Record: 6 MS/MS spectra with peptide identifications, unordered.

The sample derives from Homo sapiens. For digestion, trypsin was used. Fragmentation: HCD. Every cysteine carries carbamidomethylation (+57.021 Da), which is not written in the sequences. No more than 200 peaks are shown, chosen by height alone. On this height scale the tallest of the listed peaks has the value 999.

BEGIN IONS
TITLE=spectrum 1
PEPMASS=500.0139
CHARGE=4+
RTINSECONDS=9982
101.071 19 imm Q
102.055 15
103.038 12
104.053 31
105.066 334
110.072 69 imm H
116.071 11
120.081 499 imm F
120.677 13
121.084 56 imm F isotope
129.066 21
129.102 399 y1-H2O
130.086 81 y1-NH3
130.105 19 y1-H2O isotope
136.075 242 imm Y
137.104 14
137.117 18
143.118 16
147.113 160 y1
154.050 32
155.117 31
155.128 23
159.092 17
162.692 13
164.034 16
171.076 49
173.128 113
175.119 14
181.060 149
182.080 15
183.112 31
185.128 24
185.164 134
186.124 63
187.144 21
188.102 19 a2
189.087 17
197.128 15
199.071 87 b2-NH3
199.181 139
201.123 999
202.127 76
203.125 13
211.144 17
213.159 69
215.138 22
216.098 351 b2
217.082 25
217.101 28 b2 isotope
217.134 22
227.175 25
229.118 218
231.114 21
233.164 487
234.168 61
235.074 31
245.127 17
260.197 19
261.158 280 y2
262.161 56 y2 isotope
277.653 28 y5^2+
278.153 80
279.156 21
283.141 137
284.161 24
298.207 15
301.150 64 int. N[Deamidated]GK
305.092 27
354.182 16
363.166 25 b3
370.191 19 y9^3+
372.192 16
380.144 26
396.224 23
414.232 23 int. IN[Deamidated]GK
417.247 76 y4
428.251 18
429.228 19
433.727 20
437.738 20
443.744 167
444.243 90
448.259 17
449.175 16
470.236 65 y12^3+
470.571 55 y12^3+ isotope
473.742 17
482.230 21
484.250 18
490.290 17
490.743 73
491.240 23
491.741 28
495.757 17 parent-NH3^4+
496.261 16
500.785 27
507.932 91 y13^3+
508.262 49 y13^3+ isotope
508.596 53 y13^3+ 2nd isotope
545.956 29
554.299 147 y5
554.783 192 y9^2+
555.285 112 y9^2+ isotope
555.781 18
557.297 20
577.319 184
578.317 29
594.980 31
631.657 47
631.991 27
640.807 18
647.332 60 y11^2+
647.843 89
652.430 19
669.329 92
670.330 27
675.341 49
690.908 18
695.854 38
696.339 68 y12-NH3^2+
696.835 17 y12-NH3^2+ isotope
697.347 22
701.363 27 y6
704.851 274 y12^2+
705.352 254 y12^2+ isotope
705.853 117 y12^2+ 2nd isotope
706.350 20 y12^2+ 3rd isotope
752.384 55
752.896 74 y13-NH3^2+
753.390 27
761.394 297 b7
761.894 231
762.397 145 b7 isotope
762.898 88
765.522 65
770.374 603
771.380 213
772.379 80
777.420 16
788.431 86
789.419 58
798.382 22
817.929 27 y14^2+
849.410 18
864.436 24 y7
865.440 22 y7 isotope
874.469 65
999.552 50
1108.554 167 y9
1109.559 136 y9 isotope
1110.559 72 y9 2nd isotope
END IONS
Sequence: SQFLIN[Deamidated]GKPFYFHGVNK 99%
Mods: deamidation on N6 | Backbone bonds with an ion: 13 of 16 | Species: Homo sapiens | Precursor neutral mass: 1996.026 Da

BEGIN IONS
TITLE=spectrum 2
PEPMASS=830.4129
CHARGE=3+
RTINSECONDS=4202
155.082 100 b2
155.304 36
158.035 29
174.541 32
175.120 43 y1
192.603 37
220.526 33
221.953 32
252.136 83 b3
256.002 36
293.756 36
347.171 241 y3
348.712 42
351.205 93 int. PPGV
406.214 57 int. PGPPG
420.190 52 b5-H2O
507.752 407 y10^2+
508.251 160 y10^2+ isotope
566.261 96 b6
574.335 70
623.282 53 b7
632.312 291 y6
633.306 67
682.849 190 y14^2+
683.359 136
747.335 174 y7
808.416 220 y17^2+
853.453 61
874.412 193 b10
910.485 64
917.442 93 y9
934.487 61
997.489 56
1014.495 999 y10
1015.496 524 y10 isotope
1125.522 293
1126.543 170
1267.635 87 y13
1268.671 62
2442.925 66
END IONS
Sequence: GPPGEQGPPGPPGPPGVPGIDGIDGDR 99%
Mods: none | Backbone bonds with an ion: 13 of 26 | Species: Homo sapiens | Precursor neutral mass: 2488.217 Da

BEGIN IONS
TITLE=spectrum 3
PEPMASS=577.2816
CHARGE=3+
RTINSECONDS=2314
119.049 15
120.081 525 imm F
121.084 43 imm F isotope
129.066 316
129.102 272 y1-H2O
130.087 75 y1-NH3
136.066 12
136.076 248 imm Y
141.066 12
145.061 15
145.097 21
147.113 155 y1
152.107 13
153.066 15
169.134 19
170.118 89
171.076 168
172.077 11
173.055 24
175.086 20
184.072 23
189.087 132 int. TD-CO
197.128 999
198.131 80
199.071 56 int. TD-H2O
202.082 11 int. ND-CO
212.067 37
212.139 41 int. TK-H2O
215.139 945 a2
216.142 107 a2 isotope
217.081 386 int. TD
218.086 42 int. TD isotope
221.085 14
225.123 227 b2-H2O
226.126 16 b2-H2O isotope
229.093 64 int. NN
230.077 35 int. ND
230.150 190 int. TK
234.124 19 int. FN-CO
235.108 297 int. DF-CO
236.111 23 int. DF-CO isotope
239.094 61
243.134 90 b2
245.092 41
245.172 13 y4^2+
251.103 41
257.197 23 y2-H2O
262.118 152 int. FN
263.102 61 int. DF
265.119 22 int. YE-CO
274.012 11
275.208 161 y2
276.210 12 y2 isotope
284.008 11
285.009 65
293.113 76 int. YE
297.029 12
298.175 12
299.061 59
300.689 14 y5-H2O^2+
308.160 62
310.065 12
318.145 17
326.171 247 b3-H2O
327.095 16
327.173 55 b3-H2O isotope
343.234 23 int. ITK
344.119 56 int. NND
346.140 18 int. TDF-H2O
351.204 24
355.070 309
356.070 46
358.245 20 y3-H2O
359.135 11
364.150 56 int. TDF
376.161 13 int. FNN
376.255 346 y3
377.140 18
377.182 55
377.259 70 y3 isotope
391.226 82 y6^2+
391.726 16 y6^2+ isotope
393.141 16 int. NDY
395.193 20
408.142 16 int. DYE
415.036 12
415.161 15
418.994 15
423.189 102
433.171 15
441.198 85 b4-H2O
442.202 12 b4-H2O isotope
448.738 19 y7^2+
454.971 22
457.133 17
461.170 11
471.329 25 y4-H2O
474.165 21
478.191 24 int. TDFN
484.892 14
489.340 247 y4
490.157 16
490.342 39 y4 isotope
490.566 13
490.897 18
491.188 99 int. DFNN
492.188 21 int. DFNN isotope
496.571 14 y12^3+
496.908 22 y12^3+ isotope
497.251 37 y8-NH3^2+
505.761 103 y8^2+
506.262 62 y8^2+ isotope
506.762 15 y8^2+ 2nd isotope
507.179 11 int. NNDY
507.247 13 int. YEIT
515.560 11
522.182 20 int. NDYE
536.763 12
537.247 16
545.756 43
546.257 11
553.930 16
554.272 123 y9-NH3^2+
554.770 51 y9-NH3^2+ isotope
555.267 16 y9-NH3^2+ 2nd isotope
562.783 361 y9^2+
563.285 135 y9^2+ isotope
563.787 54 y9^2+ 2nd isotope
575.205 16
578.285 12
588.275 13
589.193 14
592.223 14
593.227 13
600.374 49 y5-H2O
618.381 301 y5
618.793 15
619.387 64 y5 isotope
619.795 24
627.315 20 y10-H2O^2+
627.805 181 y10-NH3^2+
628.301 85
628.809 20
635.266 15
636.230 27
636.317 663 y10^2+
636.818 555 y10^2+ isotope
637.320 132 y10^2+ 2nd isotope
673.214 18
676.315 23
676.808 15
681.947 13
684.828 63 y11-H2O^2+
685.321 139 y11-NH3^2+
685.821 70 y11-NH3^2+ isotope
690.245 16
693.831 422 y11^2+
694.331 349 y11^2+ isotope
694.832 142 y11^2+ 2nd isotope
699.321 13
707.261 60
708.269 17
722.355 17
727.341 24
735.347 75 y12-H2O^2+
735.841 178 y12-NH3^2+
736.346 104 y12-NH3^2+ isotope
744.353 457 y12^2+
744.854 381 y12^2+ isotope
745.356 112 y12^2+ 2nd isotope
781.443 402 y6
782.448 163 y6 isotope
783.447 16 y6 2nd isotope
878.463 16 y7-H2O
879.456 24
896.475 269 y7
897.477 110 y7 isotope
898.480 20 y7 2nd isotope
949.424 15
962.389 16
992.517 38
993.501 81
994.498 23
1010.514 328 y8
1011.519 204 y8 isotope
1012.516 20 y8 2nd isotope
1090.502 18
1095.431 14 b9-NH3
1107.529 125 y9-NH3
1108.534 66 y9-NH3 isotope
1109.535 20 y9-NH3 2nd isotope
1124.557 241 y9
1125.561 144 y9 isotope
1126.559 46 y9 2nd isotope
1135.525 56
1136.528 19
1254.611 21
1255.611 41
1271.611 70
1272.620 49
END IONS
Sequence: EITDFNNDYEITKK 99%
Mods: none | Backbone bonds with an ion: 12 of 13 | Species: Homo sapiens | Precursor neutral mass: 1728.823 Da

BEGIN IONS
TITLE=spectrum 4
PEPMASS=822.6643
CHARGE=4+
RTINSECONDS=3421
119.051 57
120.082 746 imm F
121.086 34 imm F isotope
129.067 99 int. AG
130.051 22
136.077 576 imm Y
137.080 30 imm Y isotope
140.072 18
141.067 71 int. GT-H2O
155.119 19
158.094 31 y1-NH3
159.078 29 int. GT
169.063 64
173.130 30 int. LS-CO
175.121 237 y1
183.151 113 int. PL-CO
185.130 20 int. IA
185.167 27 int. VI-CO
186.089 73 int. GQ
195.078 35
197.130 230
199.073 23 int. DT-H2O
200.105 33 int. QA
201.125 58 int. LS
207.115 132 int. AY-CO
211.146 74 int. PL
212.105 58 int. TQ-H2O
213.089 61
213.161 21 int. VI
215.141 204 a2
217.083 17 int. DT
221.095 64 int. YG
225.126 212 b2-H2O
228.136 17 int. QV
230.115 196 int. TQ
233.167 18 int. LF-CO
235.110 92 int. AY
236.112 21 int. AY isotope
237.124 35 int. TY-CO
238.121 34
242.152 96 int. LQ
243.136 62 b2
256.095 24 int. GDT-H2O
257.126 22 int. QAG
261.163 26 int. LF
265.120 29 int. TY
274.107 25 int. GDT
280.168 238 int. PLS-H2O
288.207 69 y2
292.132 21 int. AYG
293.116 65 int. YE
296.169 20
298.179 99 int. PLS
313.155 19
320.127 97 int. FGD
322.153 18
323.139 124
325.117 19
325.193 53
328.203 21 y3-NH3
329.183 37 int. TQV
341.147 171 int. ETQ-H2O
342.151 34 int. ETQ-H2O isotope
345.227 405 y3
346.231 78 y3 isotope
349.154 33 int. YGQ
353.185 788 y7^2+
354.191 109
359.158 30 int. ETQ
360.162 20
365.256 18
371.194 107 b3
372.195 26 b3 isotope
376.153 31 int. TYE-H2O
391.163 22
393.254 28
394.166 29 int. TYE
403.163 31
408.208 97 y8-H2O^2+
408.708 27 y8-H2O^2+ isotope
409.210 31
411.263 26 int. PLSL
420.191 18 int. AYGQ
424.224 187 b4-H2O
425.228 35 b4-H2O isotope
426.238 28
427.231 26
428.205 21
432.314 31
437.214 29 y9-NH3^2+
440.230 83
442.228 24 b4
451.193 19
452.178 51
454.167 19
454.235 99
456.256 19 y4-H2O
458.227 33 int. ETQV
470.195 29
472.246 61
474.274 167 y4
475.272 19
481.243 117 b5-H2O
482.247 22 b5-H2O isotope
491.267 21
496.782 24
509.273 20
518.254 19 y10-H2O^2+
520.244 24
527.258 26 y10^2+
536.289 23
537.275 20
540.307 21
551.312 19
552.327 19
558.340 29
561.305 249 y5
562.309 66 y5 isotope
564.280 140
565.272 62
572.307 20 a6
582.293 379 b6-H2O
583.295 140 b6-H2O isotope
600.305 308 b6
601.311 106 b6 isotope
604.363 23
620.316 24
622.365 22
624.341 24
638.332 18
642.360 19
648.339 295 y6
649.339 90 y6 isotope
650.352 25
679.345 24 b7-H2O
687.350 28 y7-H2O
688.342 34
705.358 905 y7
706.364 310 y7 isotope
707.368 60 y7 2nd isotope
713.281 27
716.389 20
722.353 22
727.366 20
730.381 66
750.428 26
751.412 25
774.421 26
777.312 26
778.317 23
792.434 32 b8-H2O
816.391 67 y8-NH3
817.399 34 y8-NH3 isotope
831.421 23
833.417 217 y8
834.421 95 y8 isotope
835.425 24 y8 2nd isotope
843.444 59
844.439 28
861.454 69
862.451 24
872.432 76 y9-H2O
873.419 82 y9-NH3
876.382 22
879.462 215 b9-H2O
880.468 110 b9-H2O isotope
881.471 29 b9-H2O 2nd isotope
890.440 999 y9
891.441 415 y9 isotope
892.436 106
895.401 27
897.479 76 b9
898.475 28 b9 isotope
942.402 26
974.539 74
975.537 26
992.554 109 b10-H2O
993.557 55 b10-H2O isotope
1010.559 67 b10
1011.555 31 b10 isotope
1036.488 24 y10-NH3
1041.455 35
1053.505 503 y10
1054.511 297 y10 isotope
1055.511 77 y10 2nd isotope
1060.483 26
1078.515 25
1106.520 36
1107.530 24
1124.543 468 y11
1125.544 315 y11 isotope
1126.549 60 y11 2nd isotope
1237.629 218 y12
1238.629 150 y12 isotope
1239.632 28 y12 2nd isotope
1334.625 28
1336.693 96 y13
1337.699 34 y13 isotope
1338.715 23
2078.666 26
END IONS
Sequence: ELQAGTPLSLFGDTYETQVIAYGQGSSEGLR 99%
Mods: none | Backbone bonds with an ion: 19 of 30 | Species: Homo sapiens | Precursor neutral mass: 3286.628 Da

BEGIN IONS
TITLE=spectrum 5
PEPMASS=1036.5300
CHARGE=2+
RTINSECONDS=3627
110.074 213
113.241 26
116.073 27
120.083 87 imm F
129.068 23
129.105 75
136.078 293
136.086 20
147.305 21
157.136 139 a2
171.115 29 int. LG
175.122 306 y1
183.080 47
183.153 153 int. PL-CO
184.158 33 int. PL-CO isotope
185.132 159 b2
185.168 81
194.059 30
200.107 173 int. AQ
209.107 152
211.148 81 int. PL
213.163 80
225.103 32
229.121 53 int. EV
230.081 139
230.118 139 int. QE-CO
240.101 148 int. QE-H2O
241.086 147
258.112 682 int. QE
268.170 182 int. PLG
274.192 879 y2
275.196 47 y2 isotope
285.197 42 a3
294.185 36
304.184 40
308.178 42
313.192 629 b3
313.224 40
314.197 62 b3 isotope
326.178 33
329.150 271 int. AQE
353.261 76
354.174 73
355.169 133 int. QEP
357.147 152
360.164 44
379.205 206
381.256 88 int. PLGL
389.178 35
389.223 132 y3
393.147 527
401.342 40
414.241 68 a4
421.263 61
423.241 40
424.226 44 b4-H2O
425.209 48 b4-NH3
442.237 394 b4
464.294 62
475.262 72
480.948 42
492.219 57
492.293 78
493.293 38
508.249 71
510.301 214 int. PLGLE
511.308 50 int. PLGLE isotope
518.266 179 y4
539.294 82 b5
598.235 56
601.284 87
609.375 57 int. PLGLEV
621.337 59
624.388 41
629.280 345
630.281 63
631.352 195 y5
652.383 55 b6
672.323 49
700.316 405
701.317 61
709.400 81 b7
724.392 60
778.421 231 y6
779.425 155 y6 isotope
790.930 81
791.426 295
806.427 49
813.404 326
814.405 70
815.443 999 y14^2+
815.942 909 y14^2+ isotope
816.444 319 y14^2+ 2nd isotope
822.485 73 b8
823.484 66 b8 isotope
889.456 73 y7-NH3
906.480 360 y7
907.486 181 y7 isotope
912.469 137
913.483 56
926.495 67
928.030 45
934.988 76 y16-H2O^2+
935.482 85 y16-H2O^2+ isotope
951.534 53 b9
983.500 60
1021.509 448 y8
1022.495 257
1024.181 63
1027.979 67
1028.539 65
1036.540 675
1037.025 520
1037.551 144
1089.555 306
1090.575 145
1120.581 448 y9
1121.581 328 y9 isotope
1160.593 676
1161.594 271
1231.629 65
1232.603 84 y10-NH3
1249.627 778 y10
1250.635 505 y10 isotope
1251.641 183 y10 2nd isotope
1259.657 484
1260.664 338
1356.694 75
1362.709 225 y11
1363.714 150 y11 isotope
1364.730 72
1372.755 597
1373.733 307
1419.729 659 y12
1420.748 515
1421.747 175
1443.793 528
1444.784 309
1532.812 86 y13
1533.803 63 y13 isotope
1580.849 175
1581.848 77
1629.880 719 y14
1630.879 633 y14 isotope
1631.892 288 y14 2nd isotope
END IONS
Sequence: LAQEPLGLEVDQFLEDVR via the M+1 peak 90%
Mods: none | Backbone bonds with an ion: 16 of 17 | Species: Homo sapiens | Precursor neutral mass: 2071.045 Da (M+1 peak)

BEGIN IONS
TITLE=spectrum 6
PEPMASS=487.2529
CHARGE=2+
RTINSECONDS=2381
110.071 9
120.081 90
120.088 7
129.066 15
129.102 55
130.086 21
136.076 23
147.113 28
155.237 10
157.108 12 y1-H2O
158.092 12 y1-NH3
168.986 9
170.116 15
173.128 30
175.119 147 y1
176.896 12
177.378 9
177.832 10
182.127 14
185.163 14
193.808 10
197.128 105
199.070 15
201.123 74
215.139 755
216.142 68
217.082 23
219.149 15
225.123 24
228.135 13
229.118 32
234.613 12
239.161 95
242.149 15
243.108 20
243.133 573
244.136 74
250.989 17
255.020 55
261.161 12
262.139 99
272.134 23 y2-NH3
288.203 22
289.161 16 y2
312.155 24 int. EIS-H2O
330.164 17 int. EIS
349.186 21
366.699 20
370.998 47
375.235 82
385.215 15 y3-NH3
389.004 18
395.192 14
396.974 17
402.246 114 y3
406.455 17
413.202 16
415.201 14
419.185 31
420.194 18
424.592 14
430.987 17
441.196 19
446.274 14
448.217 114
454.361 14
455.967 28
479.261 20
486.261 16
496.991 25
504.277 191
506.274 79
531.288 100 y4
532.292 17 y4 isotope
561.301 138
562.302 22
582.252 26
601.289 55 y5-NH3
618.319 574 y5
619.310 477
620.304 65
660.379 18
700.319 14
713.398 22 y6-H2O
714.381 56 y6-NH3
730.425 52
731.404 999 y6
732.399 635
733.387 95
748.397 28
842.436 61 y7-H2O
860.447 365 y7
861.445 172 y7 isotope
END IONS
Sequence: [Acetyl]-AEISELNR 99%
Mods: acetylation on the N-terminus | Backbone bonds with an ion: 7 of 7 | Species: Homo sapiens | Precursor neutral mass: 972.491 Da